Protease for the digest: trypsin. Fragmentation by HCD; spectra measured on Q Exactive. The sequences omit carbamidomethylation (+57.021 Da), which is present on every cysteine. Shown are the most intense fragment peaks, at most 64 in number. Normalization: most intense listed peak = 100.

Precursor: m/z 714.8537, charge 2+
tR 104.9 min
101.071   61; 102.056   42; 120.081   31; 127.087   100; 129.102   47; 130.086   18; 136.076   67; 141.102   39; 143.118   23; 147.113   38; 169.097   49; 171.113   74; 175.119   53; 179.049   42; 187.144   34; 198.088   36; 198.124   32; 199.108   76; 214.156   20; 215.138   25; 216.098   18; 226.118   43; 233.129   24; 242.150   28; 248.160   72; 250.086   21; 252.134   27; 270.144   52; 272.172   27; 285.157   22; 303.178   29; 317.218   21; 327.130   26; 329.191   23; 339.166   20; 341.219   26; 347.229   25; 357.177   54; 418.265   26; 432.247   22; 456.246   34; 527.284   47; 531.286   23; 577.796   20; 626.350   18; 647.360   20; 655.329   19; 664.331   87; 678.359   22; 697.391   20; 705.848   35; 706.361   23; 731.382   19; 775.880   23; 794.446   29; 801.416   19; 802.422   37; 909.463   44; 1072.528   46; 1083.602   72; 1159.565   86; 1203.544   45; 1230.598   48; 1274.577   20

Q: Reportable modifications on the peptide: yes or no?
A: Modifications to report: none.

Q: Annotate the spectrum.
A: 129.102: y1-H2O, 130.086: y1-NH3, 136.076: Imm-Y, 141.102: int. PA-CO, 147.113: y1, 169.097: int. PA, 171.113: a2, 199.108: b2, 242.150: a3, 248.160: y2, 252.134: b3-H2O, 270.144: b3, 285.157: int. NVA, 339.166: b4-H2O, 347.229: y3, 357.177: b4, 418.265: y4, 655.329: y12-H2O(2+), 664.331: y12(2+), 705.848: precursor-H2O(2+), 794.446: y7, 909.463: y8, 1072.528: y9, 1159.565: y10, 1230.598: y11

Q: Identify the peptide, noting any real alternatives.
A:
#1 TPASYDYNVAVTK	high

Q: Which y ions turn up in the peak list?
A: y1, y2, y3, y4, y7, y8, y9, y10, y11 and y12.

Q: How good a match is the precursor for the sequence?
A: Theoretical m/z = 714.8539, thus error = -0.3 ppm.